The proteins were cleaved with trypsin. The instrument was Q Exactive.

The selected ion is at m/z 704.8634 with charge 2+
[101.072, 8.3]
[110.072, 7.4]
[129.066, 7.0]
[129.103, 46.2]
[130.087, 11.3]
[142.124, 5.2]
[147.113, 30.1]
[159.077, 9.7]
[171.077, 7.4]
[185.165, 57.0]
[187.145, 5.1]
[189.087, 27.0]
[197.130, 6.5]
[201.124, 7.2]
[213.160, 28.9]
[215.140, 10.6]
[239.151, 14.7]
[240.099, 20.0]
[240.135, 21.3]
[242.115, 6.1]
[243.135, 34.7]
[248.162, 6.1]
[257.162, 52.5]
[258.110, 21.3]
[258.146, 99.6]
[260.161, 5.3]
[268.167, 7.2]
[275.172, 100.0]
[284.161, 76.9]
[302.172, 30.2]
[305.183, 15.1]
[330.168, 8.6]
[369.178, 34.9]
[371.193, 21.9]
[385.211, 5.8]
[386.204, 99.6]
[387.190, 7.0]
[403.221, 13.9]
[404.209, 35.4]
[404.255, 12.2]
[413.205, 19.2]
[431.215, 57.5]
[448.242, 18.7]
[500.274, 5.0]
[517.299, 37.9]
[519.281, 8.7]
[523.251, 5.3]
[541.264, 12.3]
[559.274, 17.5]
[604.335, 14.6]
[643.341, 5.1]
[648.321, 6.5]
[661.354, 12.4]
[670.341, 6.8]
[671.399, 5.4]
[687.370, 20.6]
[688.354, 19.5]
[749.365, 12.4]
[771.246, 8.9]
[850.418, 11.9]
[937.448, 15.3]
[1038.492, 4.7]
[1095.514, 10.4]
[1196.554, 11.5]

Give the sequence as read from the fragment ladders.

Precursor m/z 704.8634 at 2+ works out to 1407.712 Da neutral mass.

y series (read from the C-terminus; start 19.018, water plus a proton):
y1 147.113: +128.095 = K
y2 248.162: +101.049 = T
y3 305.183: +57.021 = G
y4 404.255: +99.072 = V
y5 519.281: +115.026 = D
y6 648.321: +129.040 = E
y7 749.365: +101.044 = T
y8 850.418: +101.053 = T
y9 937.448: +87.030 = S
y10 1038.492: +101.044 = T
y11 1095.514: +57.022 = G
y12 1196.554: +101.040 = T
The whole peptide (MH+) lies 212.17 above the last y ion, matching a gap consistent with L/I + V

Together the steps give (212.17 Da)TGTSTTEDVGTK, with each open stretch written as its mass.

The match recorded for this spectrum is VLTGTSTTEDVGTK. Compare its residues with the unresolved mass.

212.17 Da is VL, whose residues add up to 212.152.
Its calculated mass is 1407.709 Da, and the precursor gives 1407.712.

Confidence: almost certain, 99%
Identified fragments: {"185.17": "a2", "129.10": "y1-H2O", "147.11": "y1", "213.16": "b2", "937.45": "y9", "305.18": "y3", "749.37": "y7", "404.26": "y4", "850.42": "y8", "1196.55": "y12", "130.09": "y1-NH3", "1095.51": "y11", "519.28": "y5", "648.32": "y6", "248.16": "y2", "1038.49": "y10"}